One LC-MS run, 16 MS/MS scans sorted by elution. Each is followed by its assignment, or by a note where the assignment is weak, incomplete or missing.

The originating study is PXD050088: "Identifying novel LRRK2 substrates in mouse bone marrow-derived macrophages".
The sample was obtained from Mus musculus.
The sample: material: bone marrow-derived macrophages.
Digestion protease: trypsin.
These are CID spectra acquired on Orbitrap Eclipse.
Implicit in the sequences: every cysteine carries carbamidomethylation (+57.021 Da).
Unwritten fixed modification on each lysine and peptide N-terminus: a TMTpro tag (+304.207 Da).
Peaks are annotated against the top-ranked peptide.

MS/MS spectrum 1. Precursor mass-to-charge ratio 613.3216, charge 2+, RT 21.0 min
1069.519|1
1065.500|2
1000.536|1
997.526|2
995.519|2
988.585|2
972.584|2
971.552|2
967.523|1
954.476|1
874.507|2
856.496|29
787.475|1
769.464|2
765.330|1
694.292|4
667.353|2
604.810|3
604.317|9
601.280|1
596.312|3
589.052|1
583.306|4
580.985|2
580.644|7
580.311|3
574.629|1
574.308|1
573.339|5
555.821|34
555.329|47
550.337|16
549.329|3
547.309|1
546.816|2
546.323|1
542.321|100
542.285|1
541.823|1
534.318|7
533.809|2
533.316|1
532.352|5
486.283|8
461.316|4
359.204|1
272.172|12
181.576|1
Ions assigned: {"272.172": "y2+", "461.316": "b1+", "532.352": "b2+", "596.312": "y6-H3PO4+", "604.317": "precursor-H2O++", "604.810": "precursor-NH3++", "667.353": "y7-H3PO4+", "694.292": "y6+", "765.330": "y7+", "769.464": "b5-H2O+", "787.475": "b5+", "856.496": "b6-H3PO4+", "954.476": "b6+"}
Leading candidate: RAPGTS[Phospho]PR
Posterior probability: 95%

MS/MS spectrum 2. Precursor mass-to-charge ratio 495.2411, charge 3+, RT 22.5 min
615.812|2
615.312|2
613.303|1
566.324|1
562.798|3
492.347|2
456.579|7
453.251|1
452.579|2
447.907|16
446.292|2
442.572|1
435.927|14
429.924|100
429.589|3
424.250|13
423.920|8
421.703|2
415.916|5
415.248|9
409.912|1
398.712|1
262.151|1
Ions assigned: {"262.151": "y2+", "421.703": "y6++", "562.798": "b7-H3PO4++"}
Leading candidate: LGS[Phospho]RRTS[Phospho]SR
Posterior probability: 65%
Lower-ranked matches: LGS[Phospho]RRT[Phospho]SSR (10%); LGSRRT[Phospho]S[Phospho]SR (10%)
The fragments leave the site open.

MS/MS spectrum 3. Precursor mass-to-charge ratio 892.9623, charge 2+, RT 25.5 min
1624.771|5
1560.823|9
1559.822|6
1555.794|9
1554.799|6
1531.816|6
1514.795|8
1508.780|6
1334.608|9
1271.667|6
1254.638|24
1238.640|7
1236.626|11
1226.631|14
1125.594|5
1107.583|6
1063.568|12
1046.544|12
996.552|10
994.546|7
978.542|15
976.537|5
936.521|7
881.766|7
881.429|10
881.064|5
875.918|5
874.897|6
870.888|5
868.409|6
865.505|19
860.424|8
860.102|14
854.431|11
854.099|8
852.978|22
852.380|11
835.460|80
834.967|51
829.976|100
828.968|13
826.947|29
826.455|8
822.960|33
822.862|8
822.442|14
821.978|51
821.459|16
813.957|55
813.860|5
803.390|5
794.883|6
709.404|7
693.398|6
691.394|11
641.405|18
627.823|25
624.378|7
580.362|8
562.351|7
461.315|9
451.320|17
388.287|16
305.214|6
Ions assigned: {"305.214": "intact tag", "451.320": "y1+", "461.315": "b1+", "562.351": "y2-H2O+", "580.362": "y2+", "624.378": "b2+", "691.394": "y3-H2O+", "693.398": "b3-H3PO4+", "709.404": "y3+", "822.442": "b4-H3PO4+", "865.505": "y4+", "976.537": "y5-H2O+", "978.542": "b5-H3PO4+", "994.546": "y5+", "1063.568": "y6-H3PO4+", "1107.583": "b6-H3PO4+", "1226.631": "y7-H3PO4+", "1236.626": "b7-H3PO4+", "1334.608": "b7+"}
Leading candidate: RYS[Phospho]EREEK
Posterior probability: 99%

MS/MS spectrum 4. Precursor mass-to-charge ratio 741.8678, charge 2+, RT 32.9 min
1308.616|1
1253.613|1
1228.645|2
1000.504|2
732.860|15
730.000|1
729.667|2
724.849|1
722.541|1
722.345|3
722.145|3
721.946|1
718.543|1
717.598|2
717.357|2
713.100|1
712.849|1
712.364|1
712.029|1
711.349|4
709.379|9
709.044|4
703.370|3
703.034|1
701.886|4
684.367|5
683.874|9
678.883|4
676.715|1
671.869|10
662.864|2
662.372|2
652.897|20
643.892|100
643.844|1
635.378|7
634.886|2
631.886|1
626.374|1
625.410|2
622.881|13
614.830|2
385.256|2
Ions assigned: {"385.256": "y3+", "732.860": "precursor-H2O++", "1000.504": "b5-H3PO4+", "1308.616": "b7+"}
Leading candidate: RFS[Phospho]RS[Phospho]PIR
Posterior probability: 90%

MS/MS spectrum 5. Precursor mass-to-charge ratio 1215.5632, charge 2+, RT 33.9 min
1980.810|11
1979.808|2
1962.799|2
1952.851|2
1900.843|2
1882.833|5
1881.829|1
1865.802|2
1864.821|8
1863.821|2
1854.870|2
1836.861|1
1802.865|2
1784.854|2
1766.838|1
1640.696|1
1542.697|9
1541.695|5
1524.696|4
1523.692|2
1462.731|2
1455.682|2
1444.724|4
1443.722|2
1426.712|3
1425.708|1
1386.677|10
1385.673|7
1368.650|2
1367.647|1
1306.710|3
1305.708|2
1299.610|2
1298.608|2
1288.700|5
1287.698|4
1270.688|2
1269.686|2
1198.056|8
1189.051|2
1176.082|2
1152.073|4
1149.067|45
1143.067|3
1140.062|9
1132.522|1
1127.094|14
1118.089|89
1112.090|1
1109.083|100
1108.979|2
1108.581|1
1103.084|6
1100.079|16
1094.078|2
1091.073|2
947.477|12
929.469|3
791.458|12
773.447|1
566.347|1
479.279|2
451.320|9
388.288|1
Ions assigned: {"451.320": "y1+", "479.279": "b2+", "566.347": "y2+", "773.447": "y4-H2O+", "791.458": "y4+", "947.477": "b8-H3PO4+", "1132.522": "y7+", "1287.698": "y9-H3PO4+", "1288.700": "y9-H3PO4+ iso1", "1298.608": "b10+", "1299.610": "b10+ iso1", "1368.650": "y9-NH3+", "1385.673": "y9+", "1386.677": "y9+ iso1", "1541.695": "b13-H3PO4+", "1542.697": "b13-H3PO4+ iso1", "1881.829": "b16-H3PO4+", "1979.808": "b16+"}
Leading candidate: SSPSGASS[Phospho]PRSSS[Phospho]PQDK
Posterior probability: 25%
Lower-ranked matches: SSPS[Phospho]GASSPRSSS[Phospho]PQDK (25%); SS[Phospho]PSGASSPRSSS[Phospho]PQDK (5%); SSPSGAS[Phospho]SPRSSS[Phospho]PQDK (5%)
The fragments leave the site open.

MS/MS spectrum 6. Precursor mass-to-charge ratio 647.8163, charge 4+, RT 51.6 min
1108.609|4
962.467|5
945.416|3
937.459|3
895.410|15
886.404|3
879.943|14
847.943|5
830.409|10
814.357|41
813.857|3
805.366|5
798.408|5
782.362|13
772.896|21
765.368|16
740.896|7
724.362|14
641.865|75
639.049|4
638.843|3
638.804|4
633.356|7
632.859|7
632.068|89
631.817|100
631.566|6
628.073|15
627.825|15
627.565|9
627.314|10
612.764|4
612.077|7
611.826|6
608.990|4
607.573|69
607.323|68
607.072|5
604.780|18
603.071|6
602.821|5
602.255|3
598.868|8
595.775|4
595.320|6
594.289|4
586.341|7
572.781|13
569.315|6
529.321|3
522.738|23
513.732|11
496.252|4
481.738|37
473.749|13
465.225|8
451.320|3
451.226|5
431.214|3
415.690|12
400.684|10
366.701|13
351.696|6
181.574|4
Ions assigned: {"366.701": "b4-H3PO4++", "415.690": "b4++", "465.225": "b5++", "473.749": "b6-H3PO4++", "513.732": "b6-H2O++", "522.738": "b6++", "529.321": "y4+", "569.315": "y5-NH3+", "586.341": "y5+", "604.780": "b8-H3PO4++", "631.817": "precursor-CH4SO++++", "632.068": "precursor-CH4SO++++ iso1", "632.859": "y13-H2O++", "633.356": "y13-NH3++", "641.865": "y13++", "740.896": "y15-CH4SO++", "772.896": "y15++", "798.408": "y16-CH4SO++", "830.409": "y16++", "847.943": "y17-CH4SO++", "879.943": "y17++", "937.459": "y18++", "945.416": "b15++"}
Leading candidate: SRS[Phospho]DVDM[Oxidation]DPGSATAVLGPTRR
Posterior probability: 50%
Lower-ranked matches: S[Phospho]RSDVDM[Oxidation]DPGSATAVLGPTRR (40%)
The fragments leave the site open.

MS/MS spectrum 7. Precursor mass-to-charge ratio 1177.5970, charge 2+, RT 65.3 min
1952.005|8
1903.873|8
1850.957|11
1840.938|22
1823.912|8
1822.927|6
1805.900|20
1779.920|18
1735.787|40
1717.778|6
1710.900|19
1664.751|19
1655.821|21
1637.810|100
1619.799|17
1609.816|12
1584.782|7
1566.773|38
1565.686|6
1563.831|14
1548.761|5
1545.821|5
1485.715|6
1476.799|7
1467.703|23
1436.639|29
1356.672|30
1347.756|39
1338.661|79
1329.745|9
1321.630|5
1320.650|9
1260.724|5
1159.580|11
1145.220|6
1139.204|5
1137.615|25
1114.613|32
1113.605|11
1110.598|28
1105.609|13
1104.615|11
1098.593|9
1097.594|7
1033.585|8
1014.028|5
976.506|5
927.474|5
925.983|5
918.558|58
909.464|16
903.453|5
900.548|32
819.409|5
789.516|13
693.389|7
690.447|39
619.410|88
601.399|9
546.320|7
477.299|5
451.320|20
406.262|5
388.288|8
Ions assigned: {"406.262": "b1+", "451.320": "y1+", "477.299": "b2+", "546.320": "b3-H3PO4+", "601.399": "y3-H2O+", "619.410": "y3+", "690.447": "y4+", "693.389": "b4-H3PO4+", "789.516": "y5+", "819.409": "b13-H3PO4++", "900.548": "y6-H2O+", "903.453": "b15-H3PO4++", "909.464": "b6-H3PO4+", "918.558": "y6+", "925.983": "y15-H3PO4++", "1033.585": "y7+", "1104.615": "y8+", "1260.724": "y9+", "1329.745": "y10-H2O+", "1338.661": "b10-H3PO4+", "1347.756": "y10+", "1436.639": "b10+", "1467.703": "b11-H3PO4+", "1476.799": "y11+", "1545.821": "y12-H2O+", "1563.831": "y12+", "1565.686": "b11+", "1566.773": "b12-H3PO4+", "1637.810": "b13-H3PO4+", "1664.751": "b12+", "1710.900": "y13+", "1717.778": "b13-H2O+", "1735.787": "b13+", "1779.920": "y14-H3PO4+", "1805.900": "b15-H3PO4+", "1850.957": "y15-H3PO4+", "1903.873": "b15+"}
Leading candidate: TAS[Phospho]FSESRADEVAPAK
Posterior probability: 98%

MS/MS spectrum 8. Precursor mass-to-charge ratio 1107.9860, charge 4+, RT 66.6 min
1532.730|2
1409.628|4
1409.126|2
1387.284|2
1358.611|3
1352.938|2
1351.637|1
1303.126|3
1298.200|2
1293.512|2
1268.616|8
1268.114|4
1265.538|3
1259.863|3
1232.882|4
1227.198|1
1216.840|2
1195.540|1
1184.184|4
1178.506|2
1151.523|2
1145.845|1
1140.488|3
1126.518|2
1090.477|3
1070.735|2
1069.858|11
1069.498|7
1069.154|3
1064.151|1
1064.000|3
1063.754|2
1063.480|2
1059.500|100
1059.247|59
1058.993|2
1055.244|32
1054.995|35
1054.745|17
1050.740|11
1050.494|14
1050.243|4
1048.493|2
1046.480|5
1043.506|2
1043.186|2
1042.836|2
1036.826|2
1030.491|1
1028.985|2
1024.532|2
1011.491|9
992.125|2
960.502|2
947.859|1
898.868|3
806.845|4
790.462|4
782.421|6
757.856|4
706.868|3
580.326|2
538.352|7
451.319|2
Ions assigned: {"451.319": "y1+", "538.352": "y2+", "580.326": "b3+", "757.856": "y10-H3PO4++", "782.421": "y4+", "790.462": "b5+", "806.845": "y10++", "898.868": "y12-H3PO4++", "947.859": "y12++", "960.502": "b16++", "1011.491": "y6+", "1024.532": "b17++", "1126.518": "y7+", "1195.540": "y8-H3PO4+", "1268.114": "b22++", "1268.616": "b22++ iso1", "1293.512": "y8+", "1358.611": "y9-H3PO4+", "1409.126": "b24++", "1409.628": "b24++ iso1"}
Leading candidate: SSTPLPTVSSSAENTRQNGSNDS[Phospho]DRYS[Phospho]DNDEDSK
Posterior probability: 85%

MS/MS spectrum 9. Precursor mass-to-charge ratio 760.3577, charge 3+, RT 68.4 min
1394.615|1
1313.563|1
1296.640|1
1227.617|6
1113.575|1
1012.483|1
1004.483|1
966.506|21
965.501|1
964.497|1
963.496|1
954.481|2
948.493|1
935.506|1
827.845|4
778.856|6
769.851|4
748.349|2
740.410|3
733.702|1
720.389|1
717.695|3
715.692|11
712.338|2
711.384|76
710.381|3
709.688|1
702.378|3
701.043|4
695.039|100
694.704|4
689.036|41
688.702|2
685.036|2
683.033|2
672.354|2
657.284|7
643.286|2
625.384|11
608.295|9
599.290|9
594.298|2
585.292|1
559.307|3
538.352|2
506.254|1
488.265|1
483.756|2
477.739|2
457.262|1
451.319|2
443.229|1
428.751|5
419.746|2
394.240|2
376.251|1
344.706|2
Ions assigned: {"344.706": "b4-H3PO4++", "376.251": "b1+", "394.240": "b5-H3PO4++", "443.229": "b5++", "451.319": "y1+", "477.739": "b6-H3PO4++", "483.756": "y6++", "506.254": "b7-H3PO4++", "538.352": "y2+", "608.295": "b9-H3PO4++", "625.384": "y3+", "657.284": "b9++", "740.410": "y4+", "778.856": "b12-H3PO4++", "827.845": "b12++", "948.493": "y6-H2O+", "954.481": "b6-H3PO4+", "966.506": "y6+", "1113.575": "y7+", "1227.617": "y9+", "1296.640": "y10-H3PO4+", "1313.563": "b9+", "1394.615": "y10+"}
Leading candidate: AS[Phospho]SRVS[Phospho]GGFPEDSSK
Posterior probability: 50%
Lower-ranked matches: ASS[Phospho]RVS[Phospho]GGFPEDSSK (45%)
The fragments leave the site open.

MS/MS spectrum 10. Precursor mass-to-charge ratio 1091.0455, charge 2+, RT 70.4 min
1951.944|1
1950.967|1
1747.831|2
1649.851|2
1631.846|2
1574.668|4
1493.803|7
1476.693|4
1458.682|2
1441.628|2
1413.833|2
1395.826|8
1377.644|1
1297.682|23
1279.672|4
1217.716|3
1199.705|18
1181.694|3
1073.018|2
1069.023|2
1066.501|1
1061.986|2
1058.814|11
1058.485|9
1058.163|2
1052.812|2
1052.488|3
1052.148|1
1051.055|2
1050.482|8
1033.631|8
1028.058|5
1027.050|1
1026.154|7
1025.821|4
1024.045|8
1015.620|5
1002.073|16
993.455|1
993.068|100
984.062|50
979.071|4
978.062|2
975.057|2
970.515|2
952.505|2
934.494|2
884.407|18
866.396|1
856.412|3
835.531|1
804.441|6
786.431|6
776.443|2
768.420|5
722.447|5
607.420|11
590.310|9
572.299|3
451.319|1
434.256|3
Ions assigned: {"434.256": "b1+", "451.319": "y1+", "590.310": "b3-H3PO4+", "607.420": "y2+", "722.447": "y3+", "786.431": "b5-H3PO4+", "835.531": "y4+", "856.412": "a5+", "866.396": "b5-H2O+", "884.407": "b5+", "1015.620": "y6-H2O+", "1033.631": "y6+", "1050.482": "b7-H3PO4+", "1199.705": "y8-H3PO4+", "1279.672": "y8-H2O+", "1297.682": "y8+", "1395.826": "y10-H3PO4+", "1441.628": "b10-H2O+", "1476.693": "b11-H3PO4+", "1493.803": "y10+", "1574.668": "b11+", "1649.851": "y12-H3PO4+", "1747.831": "y12+"}
Leading candidate: ESS[Phospho]PVPS[Phospho]PTLDRK
Posterior probability: 90%
Lower-ranked matches: ES[Phospho]SPVPS[Phospho]PTLDRK (5%)
The fragments leave the site open.

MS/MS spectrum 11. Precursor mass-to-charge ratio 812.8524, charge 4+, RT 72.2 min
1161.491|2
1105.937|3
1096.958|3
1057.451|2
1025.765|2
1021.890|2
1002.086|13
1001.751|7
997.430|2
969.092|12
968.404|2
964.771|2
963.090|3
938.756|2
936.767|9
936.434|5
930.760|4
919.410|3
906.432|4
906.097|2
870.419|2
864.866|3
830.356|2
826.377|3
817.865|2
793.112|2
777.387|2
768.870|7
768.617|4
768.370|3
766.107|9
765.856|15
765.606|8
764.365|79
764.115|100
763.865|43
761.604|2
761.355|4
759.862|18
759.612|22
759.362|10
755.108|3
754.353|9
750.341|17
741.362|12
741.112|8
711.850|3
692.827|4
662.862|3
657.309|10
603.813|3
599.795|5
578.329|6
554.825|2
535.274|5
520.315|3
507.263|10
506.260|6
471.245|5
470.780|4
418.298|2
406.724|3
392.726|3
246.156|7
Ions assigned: {"246.156": "y2+", "406.724": "b4++", "418.298": "b1+", "470.780": "y5++", "471.245": "b5++", "520.315": "y6++", "535.274": "b6++", "554.825": "y7-H3PO4++", "578.329": "b2+", "599.795": "b7++", "603.813": "y7++", "657.309": "b8++", "662.862": "y9-H3PO4++", "692.827": "b9++", "711.850": "y9++", "750.341": "b10++", "826.377": "y11-H3PO4++", "830.356": "b11++", "864.866": "b12-H3PO4++", "919.410": "y13-H3PO4++", "968.404": "y13++", "1001.751": "b19+++", "1002.086": "b19+++ iso1", "1021.890": "b14++", "1105.937": "b16-H3PO4++"}
Leading candidate: LCPHEQEDADCS[Phospho]SES[Phospho]VKFDAR
Posterior probability: 98%

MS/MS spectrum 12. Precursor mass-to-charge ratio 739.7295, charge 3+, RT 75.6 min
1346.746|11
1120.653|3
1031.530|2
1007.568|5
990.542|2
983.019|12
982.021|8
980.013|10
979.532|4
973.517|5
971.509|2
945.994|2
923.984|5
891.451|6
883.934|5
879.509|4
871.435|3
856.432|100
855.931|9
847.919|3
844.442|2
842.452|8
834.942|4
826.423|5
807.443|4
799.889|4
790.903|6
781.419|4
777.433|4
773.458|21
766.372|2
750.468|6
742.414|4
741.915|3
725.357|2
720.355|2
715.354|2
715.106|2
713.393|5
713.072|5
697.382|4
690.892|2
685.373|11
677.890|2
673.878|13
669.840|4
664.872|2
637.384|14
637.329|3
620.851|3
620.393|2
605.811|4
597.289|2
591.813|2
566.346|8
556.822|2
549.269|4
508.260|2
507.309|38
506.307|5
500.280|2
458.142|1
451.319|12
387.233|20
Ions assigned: {"387.233": "b5-H3PO4++", "451.319": "y1+", "500.280": "b7-H3PO4++", "549.269": "b7++", "556.822": "b8-H3PO4++", "566.346": "y2+", "597.289": "PEIQE internal", "605.811": "b8++", "620.851": "b9-H3PO4++", "637.384": "y3+", "664.872": "y9-H2O++", "669.840": "b9++", "673.878": "y9++", "685.373": "b10-H3PO4++", "725.357": "b10-H2O++", "741.915": "b11-H3PO4++", "742.414": "b11-H3PO4++ iso1", "750.468": "y4+", "773.458": "b5-H3PO4+", "777.433": "b12-H3PO4++", "790.903": "b11++", "826.423": "b12++", "834.942": "b13-H3PO4++", "871.435": "b5+", "879.509": "y5+", "883.934": "b13++", "990.542": "y6-NH3+", "1007.568": "y6+", "1120.653": "y7+", "1346.746": "y9+"}
Leading candidate: ARSAT[Phospho]PEIQEIADK
Posterior probability: 75%
Lower-ranked matches: ARS[Phospho]ATPEIQEIADK (25%)
The fragments leave the site open.

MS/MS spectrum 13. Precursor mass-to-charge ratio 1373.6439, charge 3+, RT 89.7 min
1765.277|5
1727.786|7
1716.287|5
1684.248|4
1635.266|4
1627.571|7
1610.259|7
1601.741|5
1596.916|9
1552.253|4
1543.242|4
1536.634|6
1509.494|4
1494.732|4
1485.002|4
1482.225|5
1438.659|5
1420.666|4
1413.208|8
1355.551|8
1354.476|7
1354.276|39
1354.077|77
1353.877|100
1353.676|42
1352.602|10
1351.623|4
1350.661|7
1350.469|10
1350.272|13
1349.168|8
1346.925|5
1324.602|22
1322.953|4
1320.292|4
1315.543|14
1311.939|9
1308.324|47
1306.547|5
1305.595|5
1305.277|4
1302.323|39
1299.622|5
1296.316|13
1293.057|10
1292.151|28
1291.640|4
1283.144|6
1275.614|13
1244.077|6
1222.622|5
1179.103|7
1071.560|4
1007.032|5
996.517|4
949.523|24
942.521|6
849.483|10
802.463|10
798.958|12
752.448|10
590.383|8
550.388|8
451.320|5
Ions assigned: {"451.320": "y1+", "550.388": "y2+", "590.383": "b3+", "752.448": "y4+", "798.958": "y9++", "802.463": "b5+", "849.483": "y10++", "942.521": "b7-H3PO4+", "949.523": "y12++", "996.517": "y6+", "1007.032": "y13++", "1071.560": "y14++", "1179.103": "y16++", "1283.144": "y18-H2O++", "1292.151": "y18++", "1324.602": "b11-H3PO4+", "1349.168": "y19++", "1413.208": "y21++", "1438.659": "b12-H3PO4+", "1536.634": "b12+", "1596.916": "y9+", "1610.259": "y25-H3PO4++", "1635.266": "b26-H3PO4++", "1684.248": "b26++", "1716.287": "y27-H3PO4++", "1765.277": "y27++"}
Leading candidate: ALTPDS[Phospho]ASS[Phospho]GANPESQEDAETPAKEDSDVK
Posterior probability: 50%
Lower-ranked matches: ALTPDS[Phospho]AS[Phospho]SGANPESQEDAETPAKEDSDVK (35%); ALTPDSAS[Phospho]S[Phospho]GANPESQEDAETPAKEDSDVK (15%)
The fragments leave the site open.

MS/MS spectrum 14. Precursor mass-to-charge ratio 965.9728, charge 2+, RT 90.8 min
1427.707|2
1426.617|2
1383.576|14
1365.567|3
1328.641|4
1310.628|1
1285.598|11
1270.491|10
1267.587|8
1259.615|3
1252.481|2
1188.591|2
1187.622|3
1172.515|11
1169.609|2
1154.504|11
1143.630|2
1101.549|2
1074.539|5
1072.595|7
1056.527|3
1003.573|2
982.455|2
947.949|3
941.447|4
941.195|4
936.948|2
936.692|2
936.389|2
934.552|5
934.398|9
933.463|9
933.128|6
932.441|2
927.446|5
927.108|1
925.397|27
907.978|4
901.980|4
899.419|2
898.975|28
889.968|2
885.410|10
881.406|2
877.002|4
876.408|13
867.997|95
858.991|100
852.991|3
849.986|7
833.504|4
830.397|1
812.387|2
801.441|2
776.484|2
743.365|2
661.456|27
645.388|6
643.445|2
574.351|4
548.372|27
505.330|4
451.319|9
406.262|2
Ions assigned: {"406.262": "b1+", "451.319": "y1+", "505.330": "b2+", "548.372": "y2+", "574.351": "b3-H3PO4+", "643.445": "y3-H2O+", "645.388": "b4-H3PO4+", "661.456": "y3+", "743.365": "b4+", "776.484": "y4+", "812.387": "b5-H2O+", "830.397": "b5+", "833.504": "y5+", "899.419": "b6-H3PO4+", "934.552": "y6+", "1003.573": "y7-H3PO4+", "1101.549": "y7+", "1172.515": "b9-H3PO4+", "1188.591": "y8+", "1252.481": "b9-H2O+", "1259.615": "y9+", "1270.491": "b9+", "1285.598": "b10-H3PO4+", "1328.641": "y10-H3PO4+", "1365.567": "b10-H2O+", "1383.576": "b10+", "1426.617": "y10+", "1427.707": "y11-H3PO4+"}
Leading candidate: TVS[Phospho]ASS[Phospho]TGDLPK
Posterior probability: 98%

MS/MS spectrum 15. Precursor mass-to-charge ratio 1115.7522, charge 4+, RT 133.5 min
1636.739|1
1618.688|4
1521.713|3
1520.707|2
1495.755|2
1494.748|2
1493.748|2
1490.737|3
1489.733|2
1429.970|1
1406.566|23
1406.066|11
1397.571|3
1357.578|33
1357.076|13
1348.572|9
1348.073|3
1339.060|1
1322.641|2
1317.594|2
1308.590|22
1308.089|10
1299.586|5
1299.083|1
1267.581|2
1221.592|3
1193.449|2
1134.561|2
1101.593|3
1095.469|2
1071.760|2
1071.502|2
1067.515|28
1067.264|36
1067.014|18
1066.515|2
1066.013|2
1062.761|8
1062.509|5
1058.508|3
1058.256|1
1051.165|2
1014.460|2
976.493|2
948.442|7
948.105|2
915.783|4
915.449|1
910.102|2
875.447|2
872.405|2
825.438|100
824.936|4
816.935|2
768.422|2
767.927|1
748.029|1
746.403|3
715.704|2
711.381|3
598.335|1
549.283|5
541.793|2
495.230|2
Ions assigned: {"541.793": "b6++", "549.283": "b2+", "598.335": "b7++", "711.381": "b9++", "746.403": "y6+", "748.029": "b16+++", "767.927": "b10++", "768.422": "b10++ iso1", "825.438": "b11++", "875.447": "y7+", "948.105": "b21+++", "976.493": "y8+", "1134.561": "y10+", "1221.592": "y11+", "1299.083": "b19-NH3++", "1322.641": "y12+", "1357.076": "y24-H3PO4++", "1357.578": "y24-H3PO4++ iso1", "1406.066": "y24++", "1406.566": "y24++ iso1", "1520.707": "y14-H3PO4+", "1521.713": "y14-H3PO4+ iso1", "1618.688": "y14+"}
Leading candidate: EDITYRLPELDPRGS[Phospho]DEENLDS[Phospho]ETSASTESLLEER
Posterior probability: 85%

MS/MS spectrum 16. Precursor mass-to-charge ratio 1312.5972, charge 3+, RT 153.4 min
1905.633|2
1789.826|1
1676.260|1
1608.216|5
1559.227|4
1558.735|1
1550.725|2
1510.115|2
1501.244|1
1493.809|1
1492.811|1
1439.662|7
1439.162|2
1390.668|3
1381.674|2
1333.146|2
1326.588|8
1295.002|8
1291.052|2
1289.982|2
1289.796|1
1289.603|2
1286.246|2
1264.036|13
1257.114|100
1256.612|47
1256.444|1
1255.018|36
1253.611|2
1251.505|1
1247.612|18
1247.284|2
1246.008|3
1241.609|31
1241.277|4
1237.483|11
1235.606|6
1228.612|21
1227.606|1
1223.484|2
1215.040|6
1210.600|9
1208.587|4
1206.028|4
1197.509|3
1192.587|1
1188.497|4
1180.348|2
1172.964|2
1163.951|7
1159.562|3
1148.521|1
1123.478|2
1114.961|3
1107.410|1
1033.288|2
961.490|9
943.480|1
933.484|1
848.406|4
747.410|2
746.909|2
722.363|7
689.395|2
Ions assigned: {"689.395": "y11++", "722.363": "b5+", "746.909": "y12++", "747.410": "y12++ iso1", "848.406": "b7-H3PO4+", "961.490": "b8-H3PO4+", "1159.562": "y19++", "1247.612": "y21-H2O++", "1256.612": "y21++", "1257.114": "y21++ iso1", "1326.588": "b11-H3PO4+", "1439.162": "y24++", "1492.811": "y12+", "1493.809": "y12+ iso1", "1558.735": "y27-H3PO4++", "1559.227": "y27-H3PO4++ iso1"}
Leading candidate: SSGADGS[Phospho]LPST[Phospho]PPPPEEEEDDLYRQSLEIISR
Posterior probability: 75%
Lower-ranked matches: SSGADGS[Phospho]LPS[Phospho]TPPPPEEEEDDLYRQSLEIISR (10%)
The fragments leave the site open.